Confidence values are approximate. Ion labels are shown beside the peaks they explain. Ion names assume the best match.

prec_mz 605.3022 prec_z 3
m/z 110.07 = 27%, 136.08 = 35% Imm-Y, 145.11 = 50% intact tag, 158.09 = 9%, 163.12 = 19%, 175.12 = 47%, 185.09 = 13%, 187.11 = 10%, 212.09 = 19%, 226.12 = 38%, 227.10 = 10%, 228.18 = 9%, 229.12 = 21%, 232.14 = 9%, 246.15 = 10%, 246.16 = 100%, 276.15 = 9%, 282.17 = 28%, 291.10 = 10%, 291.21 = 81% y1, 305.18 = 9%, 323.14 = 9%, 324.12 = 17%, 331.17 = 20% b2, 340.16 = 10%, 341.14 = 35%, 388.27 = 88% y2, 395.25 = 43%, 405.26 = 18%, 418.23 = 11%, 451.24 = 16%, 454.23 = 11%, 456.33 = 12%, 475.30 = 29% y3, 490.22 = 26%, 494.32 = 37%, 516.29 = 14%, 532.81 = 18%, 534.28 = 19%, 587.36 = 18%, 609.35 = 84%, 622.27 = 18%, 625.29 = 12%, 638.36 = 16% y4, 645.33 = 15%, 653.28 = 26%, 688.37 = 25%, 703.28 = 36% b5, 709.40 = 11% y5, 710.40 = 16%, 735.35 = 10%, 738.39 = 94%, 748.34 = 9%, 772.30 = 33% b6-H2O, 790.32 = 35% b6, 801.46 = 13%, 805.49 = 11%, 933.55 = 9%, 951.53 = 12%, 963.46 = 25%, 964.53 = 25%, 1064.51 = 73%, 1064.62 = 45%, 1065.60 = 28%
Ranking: {"(itraq4)-GEPC(cam)DSLTTAYSPK(itraq4)": "99%"}
Intensity explained: 26%
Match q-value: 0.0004
Protein: Coiled-coil domain-containing protein 116 (Ccdc116, Q80X53)
Species: Mus musculus

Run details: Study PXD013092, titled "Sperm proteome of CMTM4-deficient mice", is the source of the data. Taxon: Mus musculus. Sample details: material: sperm; itraq mix: Cmtm4 knockout and wild type. Digestion was done with trypsin. The instrument used was Q Exactive.